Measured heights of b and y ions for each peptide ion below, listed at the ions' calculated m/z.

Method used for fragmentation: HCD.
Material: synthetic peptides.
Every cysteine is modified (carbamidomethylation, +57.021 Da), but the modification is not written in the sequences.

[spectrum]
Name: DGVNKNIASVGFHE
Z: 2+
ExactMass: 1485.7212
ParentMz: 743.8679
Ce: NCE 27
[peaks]
> 148.060 ... 48 <y1>
> 173.056 ... 55 <b2>
> 272.124 ... 271 <b3>
> 285.119 ... 1000 <y2>
> 386.167 ... 160 <b4>
> 432.188 ... 132 <y3>
> 489.209 ... 556 <y4>
> 514.262 ... 97 <b5>
> 528.278 ... 44 <b11^2+>
> 551.288 ... 127 <y10^2+>
> 588.278 ... 177 <y5>
> 608.309 ... 394 <y11^2+>
> 628.305 ... 236 <b6>
> 657.844 ... 117 <y12^2+>
> 670.341 ... 509 <b13^2+>
> 675.310 ... 430 <y6>
> 686.354 ... 769 <y13^2+>
> 741.389 ... 264 <b7>
> 746.347 ... 677 <y7>
> 812.426 ... 180 <b8>
> 859.431 ... 333 <y8>
> 899.458 ... 58 <b9>
> 973.474 ... 683 <y9>
> 998.527 ... 162 <b10>
> 1055.548 ... 51 <b11>
> 1101.569 ... 180 <y10>
> 1202.616 ... 179 <b12>
> 1215.612 ... 159 <y11>

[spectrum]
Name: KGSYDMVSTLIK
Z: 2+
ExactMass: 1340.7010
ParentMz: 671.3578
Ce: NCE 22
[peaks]
> 147.113 ... 965 <y1>
> 186.124 ... 172 <b2>
> 260.197 ... 619 <y2>
> 273.156 ... 84 <b3>
> 373.281 ... 138 <y3>
> 436.219 ... 139 <b4>
> 474.329 ... 106 <y4>
> 541.763 ... 253 <b10^2+>
> 551.246 ... 433 <b5>
> 561.361 ... 263 <y5>
> 598.305 ... 162 <b11^2+>
> 660.429 ... 123 <y6>
> 682.286 ... 96 <b6>
> 781.355 ... 207 <b7>
> 791.470 ... 420 <y7>
> 868.387 ... 76 <b8>
> 906.496 ... 203 <y8>
> 969.435 ... 257 <b9>
> 1069.560 ... 61 <y9>
> 1082.519 ... 766 <b10>
> 1156.592 ... 215 <y10>
> 1195.603 ... 806 <b11>
> 1213.613 ... 1000 <y11>

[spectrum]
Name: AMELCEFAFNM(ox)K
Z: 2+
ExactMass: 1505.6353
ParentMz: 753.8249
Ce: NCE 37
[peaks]
> 147.113 ... 180 <y1>
> 203.085 ... 1000 <b2>
> 294.148 ... 348 <y2>
> 332.127 ... 604 <b3>
> 408.191 ... 324 <y3>
> 555.260 ... 234 <y4>
> 626.297 ... 207 <y5>
> 773.365 ... 140 <y6>
> 902.408 ... 94 <y7>
> 1062.438 ... 130 <y8>